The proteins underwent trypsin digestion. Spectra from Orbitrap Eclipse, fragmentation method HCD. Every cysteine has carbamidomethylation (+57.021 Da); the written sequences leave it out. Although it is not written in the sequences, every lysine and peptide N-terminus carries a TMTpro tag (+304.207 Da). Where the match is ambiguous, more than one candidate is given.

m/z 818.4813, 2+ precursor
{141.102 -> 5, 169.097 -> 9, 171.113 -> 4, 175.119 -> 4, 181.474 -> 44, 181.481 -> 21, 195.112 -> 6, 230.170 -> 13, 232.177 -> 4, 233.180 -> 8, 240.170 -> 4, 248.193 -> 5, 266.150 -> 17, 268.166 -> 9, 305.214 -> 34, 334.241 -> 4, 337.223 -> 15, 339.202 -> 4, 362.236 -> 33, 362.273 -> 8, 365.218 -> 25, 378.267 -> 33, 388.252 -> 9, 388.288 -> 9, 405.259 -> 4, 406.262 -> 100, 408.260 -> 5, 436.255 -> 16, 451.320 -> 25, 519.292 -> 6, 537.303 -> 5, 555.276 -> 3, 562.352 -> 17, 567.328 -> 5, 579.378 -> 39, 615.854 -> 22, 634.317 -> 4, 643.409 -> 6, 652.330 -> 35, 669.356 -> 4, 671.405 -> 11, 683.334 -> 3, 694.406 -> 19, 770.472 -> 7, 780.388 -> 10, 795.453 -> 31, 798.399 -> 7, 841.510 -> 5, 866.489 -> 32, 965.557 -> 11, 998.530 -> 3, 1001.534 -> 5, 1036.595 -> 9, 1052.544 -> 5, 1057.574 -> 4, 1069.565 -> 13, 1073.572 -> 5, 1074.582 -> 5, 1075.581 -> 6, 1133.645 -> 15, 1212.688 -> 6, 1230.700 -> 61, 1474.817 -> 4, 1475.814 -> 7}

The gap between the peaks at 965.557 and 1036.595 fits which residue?
The gap comes to 71.038. The residue that fits is alanine (A), residue mass 71.037.

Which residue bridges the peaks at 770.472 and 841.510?
They sit 71.038 apart, and that matches alanine (A) (residue mass 71.037).

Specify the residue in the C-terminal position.
Lysine (K).

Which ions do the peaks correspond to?
y(1) +K (451.320), y(2) +Q (579.378), y(3) +D (694.406), y(4) +T (795.453), y(5) +A (866.489), y(6) +V (965.557), y(7) +A (1036.595), y(8) +P (1133.645), y(8) 2+ (567.328), y(9) +P (1230.700), y(9) 2+ (615.854), b(1) +T (406.262), b(4) +PPA (671.405), b(5) +V (770.472), b(6) +A (841.510), b(8) +TD (1057.574), y(2)-NH3 (562.352), y(9)-H2O (1212.688), a(1) (378.267), a(4) (643.409), int PA-CO (141.102), int PA (169.097), int AV (171.113), int PP (195.112), int PPA (266.150), int PAV (268.166), int PAVA (339.202), int PPAV (365.218), int PPAVA (436.255), int PPAVAT (537.303), int PAVATD (555.276), whole tag (305.214)

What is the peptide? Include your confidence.
TPPAVATDQK
Match probability: 99%
Could also be: n/a

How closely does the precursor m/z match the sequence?
That is an error of -0.5 ppm, since the calculated m/z is 818.4817.

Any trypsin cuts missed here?
None present.